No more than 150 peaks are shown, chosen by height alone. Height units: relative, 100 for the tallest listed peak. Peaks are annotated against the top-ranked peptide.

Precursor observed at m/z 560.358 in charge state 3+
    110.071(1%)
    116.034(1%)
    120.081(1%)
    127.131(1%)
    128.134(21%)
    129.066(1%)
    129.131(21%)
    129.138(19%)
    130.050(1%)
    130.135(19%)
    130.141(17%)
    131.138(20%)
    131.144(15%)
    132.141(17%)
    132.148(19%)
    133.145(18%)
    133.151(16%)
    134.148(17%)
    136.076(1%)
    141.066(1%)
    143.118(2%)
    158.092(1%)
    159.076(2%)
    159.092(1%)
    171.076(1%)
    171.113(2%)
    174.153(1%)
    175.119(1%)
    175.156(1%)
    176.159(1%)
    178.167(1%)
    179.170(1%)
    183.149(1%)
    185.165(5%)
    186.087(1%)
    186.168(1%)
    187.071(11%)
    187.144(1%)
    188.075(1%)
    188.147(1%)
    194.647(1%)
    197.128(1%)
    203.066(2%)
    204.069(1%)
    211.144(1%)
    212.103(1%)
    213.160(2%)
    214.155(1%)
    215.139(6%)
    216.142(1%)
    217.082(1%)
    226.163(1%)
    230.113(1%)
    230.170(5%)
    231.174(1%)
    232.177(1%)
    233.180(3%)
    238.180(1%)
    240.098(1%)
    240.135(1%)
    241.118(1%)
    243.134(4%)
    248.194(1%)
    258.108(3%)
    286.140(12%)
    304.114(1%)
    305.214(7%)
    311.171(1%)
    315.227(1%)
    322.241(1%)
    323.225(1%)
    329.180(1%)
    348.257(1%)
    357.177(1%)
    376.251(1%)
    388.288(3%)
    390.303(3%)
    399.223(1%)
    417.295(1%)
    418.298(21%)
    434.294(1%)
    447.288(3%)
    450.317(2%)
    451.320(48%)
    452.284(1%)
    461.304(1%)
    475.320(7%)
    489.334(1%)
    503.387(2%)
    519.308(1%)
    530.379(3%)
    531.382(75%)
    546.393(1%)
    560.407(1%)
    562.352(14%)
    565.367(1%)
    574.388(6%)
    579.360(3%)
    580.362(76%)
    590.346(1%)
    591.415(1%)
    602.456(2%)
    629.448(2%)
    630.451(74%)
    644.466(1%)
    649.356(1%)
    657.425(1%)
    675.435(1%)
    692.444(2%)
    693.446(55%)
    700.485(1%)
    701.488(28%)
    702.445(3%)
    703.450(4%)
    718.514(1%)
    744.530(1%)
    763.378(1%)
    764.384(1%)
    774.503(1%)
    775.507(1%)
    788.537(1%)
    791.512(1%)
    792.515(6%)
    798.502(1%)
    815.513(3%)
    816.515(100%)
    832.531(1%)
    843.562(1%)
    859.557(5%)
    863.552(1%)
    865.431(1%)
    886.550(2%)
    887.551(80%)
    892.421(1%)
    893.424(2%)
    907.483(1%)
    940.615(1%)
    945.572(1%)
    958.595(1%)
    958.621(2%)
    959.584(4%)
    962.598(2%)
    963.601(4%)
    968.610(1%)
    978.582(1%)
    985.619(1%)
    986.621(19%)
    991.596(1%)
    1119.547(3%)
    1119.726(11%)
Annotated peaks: 451.320 (y1 +K(tmtpro)) | 226.163 (y1^2) | 580.362 (y2 +E) | 693.446 (y3 +I) | 792.515 (y4 +V) | 863.552 (y5 +A) | 978.582 (y6 +D) | 418.298 (b1 +(tmtpro)-L) | 531.382 (b2 +L) | 630.451 (b3 +V) | 701.488 (b4 +A) | 816.515 (b5 +D) | 887.551 (b6 +A) | 986.621 (b7 +V) | 434.294 (y1-17) | 562.352 (y2-18) | 675.435 (y3-18) | 774.503 (y4-18) | 798.502 (b5-18) | 968.610 (b7-18) | 390.303 (a1) | 503.387 (a2) | 602.456 (a3) | 859.557 (a6) | 958.621 (a7) | 143.118 (internal VA-28) | 159.076 (internal AD-28) | 171.113 (internal VA) | 185.165 (internal LV-28) | 187.071 (internal AD) | 213.160 (internal LV) | 215.139 (internal IE-28) | 243.134 (internal IE) | 258.108 (internal ADA) | 286.140 (internal VAD) | 357.177 (internal VADA) | 399.223 (internal LVAD) | 305.214 (tag ion) | 127.131 (tag reporter) | 128.134 (tag reporter) | 129.131 (tag reporter) | 129.138 (tag reporter) | 130.135 (tag reporter) | 130.141 (tag reporter) | 131.138 (tag reporter) | 131.144 (tag reporter) | 132.141 (tag reporter) | 132.148 (tag reporter) | 133.145 (tag reporter) | 133.151 (tag reporter) | 134.148 (tag reporter) | 186.168 (internal LV-28 isotope) | 188.075 (internal AD isotope) | 216.142 (internal IE-28 isotope)
First choice: (tmtpro)-LLVADAVIEK(tmtpro), probability 0.99
Modifications: a TMTpro tag on the N-terminus and a TMTpro tag on K10 | Calculated monoisotopic mass: 1678.0526 Da | Backbone bonds with an ion: 9 of 9 | Protein match: tryptophan--tRNA ligase (Wars2, F1M8H2) | Protein's organism: Rattus norvegicus | Order not fixed by the main ion series: none

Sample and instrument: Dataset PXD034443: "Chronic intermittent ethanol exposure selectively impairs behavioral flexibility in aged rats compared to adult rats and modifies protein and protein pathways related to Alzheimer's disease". Source species: Rattus norvegicus. Sample details: material: hippocampus; time: aged (70 weeks old at start); tmt mix: ethanol gavage and water gavage rats; fraction: 9. Proteins were cut into peptides with trypsin. Acquired on Q Exactive HF.